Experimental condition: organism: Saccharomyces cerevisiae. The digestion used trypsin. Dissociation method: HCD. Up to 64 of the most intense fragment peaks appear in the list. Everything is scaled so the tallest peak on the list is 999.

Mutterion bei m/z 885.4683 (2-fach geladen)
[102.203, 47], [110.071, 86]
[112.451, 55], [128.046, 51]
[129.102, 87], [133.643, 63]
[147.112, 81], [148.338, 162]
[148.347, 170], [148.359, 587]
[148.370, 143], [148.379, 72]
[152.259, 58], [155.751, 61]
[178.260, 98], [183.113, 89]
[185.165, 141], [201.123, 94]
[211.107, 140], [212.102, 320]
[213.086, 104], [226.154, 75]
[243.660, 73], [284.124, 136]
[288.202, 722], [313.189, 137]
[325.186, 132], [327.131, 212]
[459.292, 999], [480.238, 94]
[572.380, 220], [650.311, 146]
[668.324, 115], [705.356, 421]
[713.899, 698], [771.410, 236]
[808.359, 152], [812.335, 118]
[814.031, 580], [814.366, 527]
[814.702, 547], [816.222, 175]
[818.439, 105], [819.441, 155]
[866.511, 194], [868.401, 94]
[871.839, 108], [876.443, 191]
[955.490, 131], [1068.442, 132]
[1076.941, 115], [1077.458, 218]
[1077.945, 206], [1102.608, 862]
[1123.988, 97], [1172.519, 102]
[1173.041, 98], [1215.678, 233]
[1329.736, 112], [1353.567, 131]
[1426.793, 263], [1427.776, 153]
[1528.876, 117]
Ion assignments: y1 +K 147.112, y4 +PSK 459.292, y5 +L 572.380, y10 1102.608, y12 +NI 1329.736, y13 +P 1426.793, y13 2+ 713.899, y14 2+ +D 771.410, b6 668.324, y1-H2O 129.102, b2-H2O 211.107, b6-H2O 650.311, b10-NH3 1068.442, a2 201.123, internal PSK 313.189, internal PNI 325.186, internal DPN 327.131
Putative IDs: {"EVDPNISESNILPSKK": "confident, 99%"}
Molecular formula: C76H128N20O28
Precursor mass error: +0.8 ppm
Share of listed intensity explained: 36%
Cleavages seen: 7 of 15